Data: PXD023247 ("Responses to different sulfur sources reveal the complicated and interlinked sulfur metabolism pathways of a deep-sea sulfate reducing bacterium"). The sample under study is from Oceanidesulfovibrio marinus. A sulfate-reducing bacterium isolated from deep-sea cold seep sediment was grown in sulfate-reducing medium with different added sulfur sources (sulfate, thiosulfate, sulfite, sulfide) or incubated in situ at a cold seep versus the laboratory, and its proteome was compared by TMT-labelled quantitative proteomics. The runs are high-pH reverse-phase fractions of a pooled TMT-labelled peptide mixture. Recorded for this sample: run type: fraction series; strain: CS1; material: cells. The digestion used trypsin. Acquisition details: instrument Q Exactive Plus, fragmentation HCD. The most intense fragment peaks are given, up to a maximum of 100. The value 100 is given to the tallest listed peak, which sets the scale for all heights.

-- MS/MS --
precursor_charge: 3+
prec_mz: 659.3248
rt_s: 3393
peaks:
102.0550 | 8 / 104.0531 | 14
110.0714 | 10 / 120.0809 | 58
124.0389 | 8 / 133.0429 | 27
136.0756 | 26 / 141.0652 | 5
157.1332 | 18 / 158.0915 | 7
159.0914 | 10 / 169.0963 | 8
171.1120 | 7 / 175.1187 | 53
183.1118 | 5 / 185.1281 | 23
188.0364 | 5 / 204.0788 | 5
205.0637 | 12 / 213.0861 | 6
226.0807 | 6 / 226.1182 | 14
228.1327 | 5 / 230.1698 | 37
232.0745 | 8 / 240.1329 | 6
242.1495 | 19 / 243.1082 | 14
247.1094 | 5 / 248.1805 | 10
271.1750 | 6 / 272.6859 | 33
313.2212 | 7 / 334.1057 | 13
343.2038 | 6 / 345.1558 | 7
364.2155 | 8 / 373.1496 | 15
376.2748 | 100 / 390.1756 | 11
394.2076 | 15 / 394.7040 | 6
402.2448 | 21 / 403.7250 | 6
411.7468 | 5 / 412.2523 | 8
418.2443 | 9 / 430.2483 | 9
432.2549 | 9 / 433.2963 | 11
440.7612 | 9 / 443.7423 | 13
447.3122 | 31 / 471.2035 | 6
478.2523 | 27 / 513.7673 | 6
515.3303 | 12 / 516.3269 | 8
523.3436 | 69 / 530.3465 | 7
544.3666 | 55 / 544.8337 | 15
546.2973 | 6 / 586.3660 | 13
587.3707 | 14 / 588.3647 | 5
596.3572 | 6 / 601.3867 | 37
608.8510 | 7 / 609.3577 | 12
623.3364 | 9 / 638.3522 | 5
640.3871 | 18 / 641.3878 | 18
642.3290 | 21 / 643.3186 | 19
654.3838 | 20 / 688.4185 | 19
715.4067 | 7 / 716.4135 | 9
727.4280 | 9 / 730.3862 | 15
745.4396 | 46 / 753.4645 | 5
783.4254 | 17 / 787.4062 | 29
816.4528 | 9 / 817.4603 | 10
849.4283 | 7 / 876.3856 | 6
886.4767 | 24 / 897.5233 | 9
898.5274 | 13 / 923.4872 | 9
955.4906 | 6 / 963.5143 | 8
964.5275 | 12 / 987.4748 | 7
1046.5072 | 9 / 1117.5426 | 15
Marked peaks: 102.0550 immonium E, 104.0531 immonium M, 120.0809 immonium F, 157.1332 a(2), 185.1281 b(2), 228.1327 int AGV, 230.1698 intact tag, 242.1495 b(3), 334.1057 int SDM, 376.2748 y(1), 523.3436 y(2), 643.3186 y(9)-NH3++, 654.3838 y(3), 783.4254 y(4), 876.3856 b(9), 923.4872 y(6)-CH4SO, 987.4748 y(6), 1046.5072 b(11)
ID: IAGVSDMMALGM(+15.99)EMFK(+229.16)
Conf.: highly likely, 95%
Mods: oxidation on M12 and a TMT 6/10/11-plex tag on K16
Formula: C82[13C]4H143N18[15N]O25S4
Calculated mass: 1974.9490 Da
Intensity explained: 30%
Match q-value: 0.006
From protein: inorganic diphosphatase (DQK91_20870, A0A6M4XCM7)
Taxon: Oceanidesulfovibrio marinus
Observed mass: 1974.953 Da
Order not fixed by the main ion series: I1-A2, V4-A9